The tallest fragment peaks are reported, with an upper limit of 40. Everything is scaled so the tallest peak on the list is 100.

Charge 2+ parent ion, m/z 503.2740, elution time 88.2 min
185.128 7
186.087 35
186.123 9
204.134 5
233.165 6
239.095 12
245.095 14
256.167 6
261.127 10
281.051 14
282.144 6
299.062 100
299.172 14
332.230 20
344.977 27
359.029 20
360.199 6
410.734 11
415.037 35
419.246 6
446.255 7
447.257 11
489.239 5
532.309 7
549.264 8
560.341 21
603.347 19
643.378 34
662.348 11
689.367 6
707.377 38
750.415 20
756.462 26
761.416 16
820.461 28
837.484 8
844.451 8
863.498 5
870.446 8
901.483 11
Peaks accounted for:
m/z 186.087: b2
m/z 282.144: b3-NH3
m/z 299.172: b3
m/z 332.230: y3
m/z 410.734: y7^2
m/z 446.255: y8^2
m/z 447.257: y4
m/z 489.239: int(IM(ox)LD)
m/z 560.341: y5
m/z 643.378: y6-CH4SO
m/z 689.367: y6-H2O
m/z 707.377: y6
m/z 756.462: y7-CH4SO
m/z 820.461: y7
Call: NAIM(ox)LDGKK, 0.98
PTMs: oxidation on M4 | Precursor mass error: +1.0 ppm | Bonds covered: 6 of 8 | Neutral mass: 1004.533 Da | Cleavage: one end was not made by the enzyme

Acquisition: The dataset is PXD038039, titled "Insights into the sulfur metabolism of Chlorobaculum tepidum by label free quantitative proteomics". organism=Chlorobaculum tepidum TLS. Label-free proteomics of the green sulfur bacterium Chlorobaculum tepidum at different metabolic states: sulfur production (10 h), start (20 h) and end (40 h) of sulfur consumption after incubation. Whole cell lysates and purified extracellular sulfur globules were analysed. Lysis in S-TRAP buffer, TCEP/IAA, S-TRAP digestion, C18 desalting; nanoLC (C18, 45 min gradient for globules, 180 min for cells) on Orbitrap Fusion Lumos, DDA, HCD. Sample details: material: whole cell lysate; time: 40 hours post incubation. Cleavage enzyme: trypsin. The experiment used HCD for fragmentation.